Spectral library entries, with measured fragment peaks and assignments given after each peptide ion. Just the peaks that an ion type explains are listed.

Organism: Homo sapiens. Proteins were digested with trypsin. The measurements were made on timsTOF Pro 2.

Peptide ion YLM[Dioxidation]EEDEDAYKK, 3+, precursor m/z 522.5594
249.1620 15 a2
422.1200 9 internal M[Dioxidation]EE
438.2670 18 y3
509.3050 17 y4
537.1480 12 internal M[Dioxidation]EED
606.3260 6 y5-18
624.3340 52 y5
692.7980 9 y11-18(2+)
698.2680 8 b5
735.3630 14 y6-18
753.3720 31 y6
850.3930 8 y7-18
868.4030 41 y7
979.4390 23 y8-18
997.4380 38 y8
1126.4860 38 y9
1289.5140 100 y10
Match probability: 0.85